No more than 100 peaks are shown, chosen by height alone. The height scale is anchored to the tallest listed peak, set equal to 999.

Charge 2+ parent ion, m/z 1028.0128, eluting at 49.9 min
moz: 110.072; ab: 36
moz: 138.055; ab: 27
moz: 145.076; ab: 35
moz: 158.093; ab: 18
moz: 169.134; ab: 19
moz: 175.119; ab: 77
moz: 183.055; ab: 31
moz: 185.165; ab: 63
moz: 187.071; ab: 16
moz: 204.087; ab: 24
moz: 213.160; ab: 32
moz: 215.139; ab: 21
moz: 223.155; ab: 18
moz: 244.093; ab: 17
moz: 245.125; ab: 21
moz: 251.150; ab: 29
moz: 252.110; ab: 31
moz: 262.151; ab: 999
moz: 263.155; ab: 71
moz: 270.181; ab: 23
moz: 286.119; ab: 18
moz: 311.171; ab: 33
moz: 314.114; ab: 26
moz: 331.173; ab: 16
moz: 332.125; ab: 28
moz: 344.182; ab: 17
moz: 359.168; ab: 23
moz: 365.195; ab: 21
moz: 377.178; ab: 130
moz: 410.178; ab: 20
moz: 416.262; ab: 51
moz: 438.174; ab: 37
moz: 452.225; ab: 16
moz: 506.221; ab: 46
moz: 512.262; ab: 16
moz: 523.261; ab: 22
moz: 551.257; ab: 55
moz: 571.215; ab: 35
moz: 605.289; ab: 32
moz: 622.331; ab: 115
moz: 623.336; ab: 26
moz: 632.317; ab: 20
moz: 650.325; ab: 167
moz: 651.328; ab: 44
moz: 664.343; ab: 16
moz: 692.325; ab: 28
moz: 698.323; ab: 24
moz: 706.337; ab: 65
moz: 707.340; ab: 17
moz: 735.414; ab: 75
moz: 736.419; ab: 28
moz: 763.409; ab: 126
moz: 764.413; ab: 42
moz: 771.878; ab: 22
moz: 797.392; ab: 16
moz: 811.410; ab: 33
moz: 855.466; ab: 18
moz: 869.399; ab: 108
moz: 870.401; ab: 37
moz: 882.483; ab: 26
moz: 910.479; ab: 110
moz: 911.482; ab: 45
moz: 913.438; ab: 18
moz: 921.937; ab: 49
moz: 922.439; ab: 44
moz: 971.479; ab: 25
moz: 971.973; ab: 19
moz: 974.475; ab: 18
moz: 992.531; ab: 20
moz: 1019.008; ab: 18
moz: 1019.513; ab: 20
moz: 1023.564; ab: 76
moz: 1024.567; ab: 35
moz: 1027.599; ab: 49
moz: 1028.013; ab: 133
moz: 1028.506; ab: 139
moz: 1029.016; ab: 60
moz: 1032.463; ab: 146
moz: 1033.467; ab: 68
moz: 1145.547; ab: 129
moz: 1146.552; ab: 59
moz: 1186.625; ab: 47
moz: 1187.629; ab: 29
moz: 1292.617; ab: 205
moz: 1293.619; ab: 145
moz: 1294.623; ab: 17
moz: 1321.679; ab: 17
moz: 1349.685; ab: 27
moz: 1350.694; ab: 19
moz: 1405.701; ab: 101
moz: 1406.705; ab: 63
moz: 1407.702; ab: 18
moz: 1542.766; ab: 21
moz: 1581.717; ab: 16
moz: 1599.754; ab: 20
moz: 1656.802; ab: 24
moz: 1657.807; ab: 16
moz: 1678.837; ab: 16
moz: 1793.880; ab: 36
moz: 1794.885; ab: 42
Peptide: LVGEGGHLFLYYTVEN[+0.9840]SR
Certainty: 0.99
Theoretical neutral mass: 2054.0109 Da
Precursor mass error: +0.1 ppm
Intensity explained: 85%
Cleavages seen: 16 of 17
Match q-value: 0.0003
Organism: Homo sapiens
Order not shown by the fragments: none
Labelled peaks: 110.072 (imm. H) | 158.093 (y1-NH3) | 175.119 (y1) | 185.165 (a2) | 187.071 (int. GE) | 213.160 (b2) | 223.155 (int. HL-CO) | 244.093 (int. GEG) | 245.125 (y2-NH3) | 251.150 (int. HL) | 252.110 (int. GGH) | 262.151 (y2) | 263.155 (y2 isotope) | 270.181 (b3) | 359.168 (y3-H2O) | 365.195 (int. GGHL) | 377.178 (y3) | 506.221 (y4) | 605.289 (y5) | 622.331 (a7) | 623.336 (a7 isotope) | 632.317 (b7-H2O) | 650.325 (b7) | 651.328 (b7 isotope) | 706.337 (y6) | 707.340 (y6 isotope) | 735.414 (a8) | 736.419 (a8 isotope) | 763.409 (b8) | 764.413 (b8 isotope) | 771.878 (y12++) | 869.399 (y7) | 870.401 (y7 isotope) | 882.483 (a9) | 910.479 (b9) | 911.482 (b9 isotope) | 921.937 (y16++) | 922.439 (y16++ isotope) | 971.479 (y17++) | 971.973 (y17++ isotope) | 1019.008 (parent-H2O++) | 1019.513 (parent-H2O++ isotope) | 1023.564 (b10) | 1024.567 (b10 isotope) | 1028.013 (parent++) | 1028.506 (parent++ isotope) | 1029.016 (parent++ 2nd isotope) | 1032.463 (y8) | 1033.467 (y8 isotope) | 1145.547 (y9) | 1146.552 (y9 isotope) | 1186.625 (b11) | 1187.629 (b11 isotope) | 1292.617 (y10) | 1293.619 (y10 isotope) | 1294.623 (y10 2nd isotope) | 1349.685 (b12) | 1350.694 (b12 isotope) | 1405.701 (y11) | 1406.705 (y11 isotope) | 1407.702 (y11 2nd isotope) | 1542.766 (y12) | 1656.802 (y14) | 1657.807 (y14 isotope) | 1678.837 (b15) | 1793.880 (b16) | 1794.885 (b16 isotope)

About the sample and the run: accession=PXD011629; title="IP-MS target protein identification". Experimental condition: material: SDS-PAGE gel band of immunoprecipitate; treatment: immunoprecipitation with monoclonal antibody; extract: antibody pull-down, in-gel digest. Protein cleavage by trypsin. Frag. method: HCD.